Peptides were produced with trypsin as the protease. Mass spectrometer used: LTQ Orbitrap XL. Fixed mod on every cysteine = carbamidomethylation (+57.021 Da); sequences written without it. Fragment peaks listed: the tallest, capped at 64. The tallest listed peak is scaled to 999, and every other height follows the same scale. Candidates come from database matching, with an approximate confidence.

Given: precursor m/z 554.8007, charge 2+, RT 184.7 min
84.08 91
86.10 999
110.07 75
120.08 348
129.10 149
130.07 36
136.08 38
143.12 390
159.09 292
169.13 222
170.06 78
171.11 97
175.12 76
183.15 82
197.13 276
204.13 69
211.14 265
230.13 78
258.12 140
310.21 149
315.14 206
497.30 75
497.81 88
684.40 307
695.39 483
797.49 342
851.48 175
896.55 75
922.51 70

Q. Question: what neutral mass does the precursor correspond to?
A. The m/z less the proton mass (1.00728), all multiplied by 2, is 1107.587 Da.

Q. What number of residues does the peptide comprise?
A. It contains 9 residues.

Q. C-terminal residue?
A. Arginine, R.

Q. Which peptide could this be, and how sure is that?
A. WAGVPFYLR, probability 99%

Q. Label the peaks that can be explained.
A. 86.10 (immonium L/I); 120.08 (immonium F); 136.08 (immonium Y); 159.09 (immonium W); 169.13 (VP-CO internal); 175.12 (y1); 197.13 (VP internal); 230.13 (a2); 258.12 (b2); 315.14 (b3); 695.39 (y5); 851.48 (y7); 922.51 (y8)

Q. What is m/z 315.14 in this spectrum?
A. Ion: b3. m/z: 315.14. Corresponds to the first 3 residues (WAG), charge 1+.

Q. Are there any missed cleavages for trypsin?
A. Zero.

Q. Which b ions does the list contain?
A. b2 and b3.